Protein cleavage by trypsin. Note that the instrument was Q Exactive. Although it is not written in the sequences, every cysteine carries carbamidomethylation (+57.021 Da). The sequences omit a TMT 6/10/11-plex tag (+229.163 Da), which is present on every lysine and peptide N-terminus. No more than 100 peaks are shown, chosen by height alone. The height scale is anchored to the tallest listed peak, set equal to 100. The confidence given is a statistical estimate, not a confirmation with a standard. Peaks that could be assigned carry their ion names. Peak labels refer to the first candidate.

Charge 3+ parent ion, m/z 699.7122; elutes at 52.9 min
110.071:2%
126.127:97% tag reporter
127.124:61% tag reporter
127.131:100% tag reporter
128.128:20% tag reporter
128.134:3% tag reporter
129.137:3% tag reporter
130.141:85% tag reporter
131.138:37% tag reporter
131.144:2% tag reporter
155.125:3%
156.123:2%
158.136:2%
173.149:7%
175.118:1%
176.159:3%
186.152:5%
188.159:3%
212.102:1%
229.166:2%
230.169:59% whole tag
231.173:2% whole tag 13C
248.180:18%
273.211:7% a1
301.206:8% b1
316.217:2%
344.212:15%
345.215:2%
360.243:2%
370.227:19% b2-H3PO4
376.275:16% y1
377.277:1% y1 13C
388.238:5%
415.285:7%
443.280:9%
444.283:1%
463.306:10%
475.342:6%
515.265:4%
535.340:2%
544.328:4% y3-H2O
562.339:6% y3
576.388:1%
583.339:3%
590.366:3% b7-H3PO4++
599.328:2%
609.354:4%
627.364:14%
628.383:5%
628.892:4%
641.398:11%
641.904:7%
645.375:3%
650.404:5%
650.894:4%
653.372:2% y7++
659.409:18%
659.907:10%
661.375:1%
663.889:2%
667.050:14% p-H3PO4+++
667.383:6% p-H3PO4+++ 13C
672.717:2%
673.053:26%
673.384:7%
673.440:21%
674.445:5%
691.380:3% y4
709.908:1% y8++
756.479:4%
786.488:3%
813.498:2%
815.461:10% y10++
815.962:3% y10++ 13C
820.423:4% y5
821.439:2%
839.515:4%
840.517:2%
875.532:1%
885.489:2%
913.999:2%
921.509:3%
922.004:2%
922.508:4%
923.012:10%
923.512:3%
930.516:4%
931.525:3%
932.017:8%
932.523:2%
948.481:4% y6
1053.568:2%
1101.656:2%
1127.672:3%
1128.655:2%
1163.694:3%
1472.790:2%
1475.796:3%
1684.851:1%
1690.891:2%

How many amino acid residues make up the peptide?
A total of 12 residues.

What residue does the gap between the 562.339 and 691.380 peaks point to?
Measured gap 129.041 versus residue mass 129.043: a match to glutamate (E).

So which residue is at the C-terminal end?
Lysine, written K.

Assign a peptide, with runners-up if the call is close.
AS[+79.9663]PNLKQEEGEK [99%]

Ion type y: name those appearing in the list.
y1, y3, y4, y5, y6, y7, y8 and y10.

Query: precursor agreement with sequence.
Using the theoretical m/z of 699.7114, one obtains an error of +1.2 ppm.

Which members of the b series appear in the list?
b1.